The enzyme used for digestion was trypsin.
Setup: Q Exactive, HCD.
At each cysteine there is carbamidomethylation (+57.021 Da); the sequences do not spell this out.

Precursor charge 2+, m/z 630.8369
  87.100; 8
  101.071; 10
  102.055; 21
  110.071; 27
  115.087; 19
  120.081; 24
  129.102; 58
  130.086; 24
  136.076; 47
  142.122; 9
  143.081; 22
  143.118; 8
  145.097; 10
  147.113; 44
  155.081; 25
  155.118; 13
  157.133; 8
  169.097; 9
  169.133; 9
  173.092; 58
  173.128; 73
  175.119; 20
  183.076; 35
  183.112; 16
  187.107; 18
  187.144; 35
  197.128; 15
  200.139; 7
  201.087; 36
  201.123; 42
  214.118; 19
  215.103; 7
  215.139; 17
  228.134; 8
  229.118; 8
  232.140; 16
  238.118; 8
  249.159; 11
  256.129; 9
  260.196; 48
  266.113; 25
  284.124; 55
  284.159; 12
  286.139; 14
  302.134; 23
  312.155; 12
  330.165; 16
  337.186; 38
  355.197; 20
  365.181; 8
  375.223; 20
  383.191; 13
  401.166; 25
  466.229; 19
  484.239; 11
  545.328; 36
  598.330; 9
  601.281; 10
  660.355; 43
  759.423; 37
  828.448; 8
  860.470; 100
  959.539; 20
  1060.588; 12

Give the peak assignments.
147.113 = y1 | 260.196 = y2 | 375.223 = y3 | 545.328 = y5 | 660.355 = y6 | 759.423 = y7 | 860.470 = y8 | 959.539 = y9 | 1060.588 = y10 | 201.087 = b2 | 302.134 = b3 | 129.102 = y1-H2O | 130.086 = y1-NH3 | 183.076 = b2-H2O | 284.124 = b3-H2O | 383.191 = b4-H2O | 484.239 = b5-H2O | 102.055 = a1 | 173.092 = a2 | 173.128 = internal TV-CO | 183.112 = internal TV-H2O | 187.107 = internal VD-CO | 201.123 = internal TV | 215.103 = internal VD | 229.118 = internal LD | 286.139 = internal DGL | 401.166 = internal DGLD

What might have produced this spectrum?
EATVTVDGLDLK, very strong, 99%

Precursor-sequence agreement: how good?
That is an error of -1.3 ppm, since the calculated m/z is 630.8377.

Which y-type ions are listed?
y1, y2, y3, y5, y6, y7, y8, y9 and y10.